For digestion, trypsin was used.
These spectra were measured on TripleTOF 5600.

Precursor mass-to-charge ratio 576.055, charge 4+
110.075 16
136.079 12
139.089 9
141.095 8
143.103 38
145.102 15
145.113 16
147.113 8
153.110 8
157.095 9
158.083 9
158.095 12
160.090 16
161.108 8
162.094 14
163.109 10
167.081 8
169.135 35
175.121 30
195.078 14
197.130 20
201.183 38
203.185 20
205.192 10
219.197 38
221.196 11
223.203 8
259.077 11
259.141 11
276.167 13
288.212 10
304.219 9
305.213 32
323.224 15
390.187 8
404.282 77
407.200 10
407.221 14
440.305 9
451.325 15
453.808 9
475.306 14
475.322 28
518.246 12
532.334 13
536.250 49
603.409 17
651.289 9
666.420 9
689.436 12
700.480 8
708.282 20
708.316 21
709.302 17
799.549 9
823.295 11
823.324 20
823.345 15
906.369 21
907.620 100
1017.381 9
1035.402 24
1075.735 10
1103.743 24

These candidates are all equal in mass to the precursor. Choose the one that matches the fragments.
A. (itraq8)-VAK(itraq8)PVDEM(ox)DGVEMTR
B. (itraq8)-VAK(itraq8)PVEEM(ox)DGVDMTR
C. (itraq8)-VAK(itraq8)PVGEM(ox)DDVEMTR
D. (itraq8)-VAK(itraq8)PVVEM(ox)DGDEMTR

Pick D, (itraq8)-VAK(itraq8)PVVEM(ox)DGDEMTR. Series b and y, matched ions: 8 for A, 7 for B, 8 for C and 11 for D.

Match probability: 0.99
Fragment assignments: b3 = 907.620, b1 = 404.282, y4 = 536.250, whole tag = 305.213, y1 = 175.121, b2 = 475.322, b5 = 1103.743, y9-CH4SO = 1035.402, y8-CH4SO = 906.369, y7 = 823.324, y2 = 276.167, y1-NH3 = 158.095, y4-H2O = 518.246, y2-NH3 = 259.141, y3 = 407.200, b7 2+ = 666.420, y5 = 651.289, y3-NH3 = 390.187